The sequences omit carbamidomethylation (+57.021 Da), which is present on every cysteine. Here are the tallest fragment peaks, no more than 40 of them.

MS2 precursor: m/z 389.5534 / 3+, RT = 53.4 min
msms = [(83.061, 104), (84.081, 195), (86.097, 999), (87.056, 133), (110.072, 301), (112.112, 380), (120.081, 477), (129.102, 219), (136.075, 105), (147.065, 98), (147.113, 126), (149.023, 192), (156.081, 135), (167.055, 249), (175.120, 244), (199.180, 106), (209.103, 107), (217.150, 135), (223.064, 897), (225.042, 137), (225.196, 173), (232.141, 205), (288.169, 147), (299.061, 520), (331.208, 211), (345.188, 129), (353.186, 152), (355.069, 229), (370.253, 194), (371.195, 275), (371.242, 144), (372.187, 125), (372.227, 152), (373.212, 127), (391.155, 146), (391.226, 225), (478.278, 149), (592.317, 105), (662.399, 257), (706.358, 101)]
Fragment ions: 86.097 (immonium L/I) | 87.056 (immonium N) | 110.072 (immonium H) | 112.112 (a1) | 120.081 (immonium F) | 175.120 (y1) | 225.196 (a2) | 232.141 (y2) | 288.169 (b5++) | 331.208 (y3) | 345.188 (b6++) | 478.278 (y4) | 592.317 (y5) | 706.358 (y6)
Top candidate: [Delta:H(2)C(2)]-ILAHNNFVGR
ID confidence: good, 85%
Close rivals: n/a
Mods: an acetaldehyde adduct on the N-terminus; Calculated monoisotopic mass: 1165.6356 Da; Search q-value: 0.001; Order not fixed by the main ion series: I1-H4

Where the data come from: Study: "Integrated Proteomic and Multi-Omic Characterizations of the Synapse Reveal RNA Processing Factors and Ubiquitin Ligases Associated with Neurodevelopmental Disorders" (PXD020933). The study covers Homo sapiens and Mus musculus. Protein cleavage by trypsin. Peptides were fragmented with HCD and the spectra were recorded on Q Exactive.